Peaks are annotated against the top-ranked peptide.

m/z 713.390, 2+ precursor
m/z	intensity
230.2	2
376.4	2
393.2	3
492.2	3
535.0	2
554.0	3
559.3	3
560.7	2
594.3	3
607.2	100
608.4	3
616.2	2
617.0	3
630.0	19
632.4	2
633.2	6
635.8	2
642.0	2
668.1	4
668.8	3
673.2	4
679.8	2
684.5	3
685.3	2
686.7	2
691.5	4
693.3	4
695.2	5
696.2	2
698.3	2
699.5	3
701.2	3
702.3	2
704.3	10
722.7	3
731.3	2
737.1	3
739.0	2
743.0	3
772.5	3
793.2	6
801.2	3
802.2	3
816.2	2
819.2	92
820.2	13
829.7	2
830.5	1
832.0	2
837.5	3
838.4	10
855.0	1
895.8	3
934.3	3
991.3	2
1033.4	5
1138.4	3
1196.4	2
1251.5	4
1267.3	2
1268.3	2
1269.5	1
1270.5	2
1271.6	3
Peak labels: [(633.2, "y5"), (819.2, "y6 +W"), (934.3, "y7 +D"), (1033.4, "y8 +V"), (393.2, "b1 +[TMT6plex]-Y"), (492.2, "b2 +V"), (607.2, "b3 +D"), (793.2, "b4 +W"), (991.3, "b6 +PT"), (1138.4, "b7 +F"), (1251.5, "b8 +L"), (704.3, "precursor-H2O++"), (608.4, "b3 isotope"), (820.2, "y6 isotope")]
Hits:
#1 [TMT6plex]-YVDWPTFLR 99%
PTMs: a TMT 6/10/11-plex tag on the N-terminus
Molecular formula: C67[13C]4H101N14[15N]O16
Calculated mass: 1424.7655 Da
Protein match: PHD finger protein 24 (Phf24, Q80TL4)
Position in protein: 370-378
Organism: Mus musculus
Order taken from the database: P5-T6

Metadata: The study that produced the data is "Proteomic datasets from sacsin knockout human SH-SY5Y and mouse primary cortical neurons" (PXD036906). Species sampled: Mus musculus. The study asks how loss of sacsin, the protein mutated in the inherited cerebellar ataxia ARSACS, causes cellular deficits. Sacsin knockout and wild type human SH-SY5Y cells and mouse primary cortical neurons were profiled by proteome, phosphoproteome, kinome and surfaceome analyses. The single run here is a TMT-multiplexed primary neuron proteome search result that combines both genotypes. Proteolytic enzyme: trypsin. Fragmented using CID. MS2 resolution: low (0.5 m/z tolerance).